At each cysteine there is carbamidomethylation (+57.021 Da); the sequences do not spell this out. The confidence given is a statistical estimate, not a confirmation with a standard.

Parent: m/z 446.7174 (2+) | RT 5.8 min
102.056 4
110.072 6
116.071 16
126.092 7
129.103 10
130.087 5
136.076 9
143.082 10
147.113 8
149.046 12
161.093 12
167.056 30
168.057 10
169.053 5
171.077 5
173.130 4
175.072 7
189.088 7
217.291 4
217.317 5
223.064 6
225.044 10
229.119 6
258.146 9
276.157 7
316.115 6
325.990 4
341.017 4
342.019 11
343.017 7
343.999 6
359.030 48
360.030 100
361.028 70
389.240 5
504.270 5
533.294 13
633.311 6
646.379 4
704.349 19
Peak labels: 147.113 y1, 276.157 y2, 389.240 y3, 504.270 y4, 633.311 y5, 704.349 y6, 189.088 b2, 129.103 y1-H2O, 130.087 y1-NH3, 258.146 y2-H2O, 171.077 b2-H2O, 161.093 a2, 102.056 imm(E)
Rank 1: STAEDLEK (0.99)
Modified residues: none; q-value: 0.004; Order not fixed by the main ion series: S1-T2

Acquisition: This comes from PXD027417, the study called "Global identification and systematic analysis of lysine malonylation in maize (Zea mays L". Species of origin: Zea mays. Conditions of this sample: strain: Qingnong-11; material: young leaves; time: four-leaf stage; setting: greenhouse, 25 °C; extract: anti-malonyllysine antibody enrichment of tryptic peptides. The protein sample was treated with trypsin for digestion. The instrument in this experiment was Q Exactive Plus; ions were fragmented by HCD.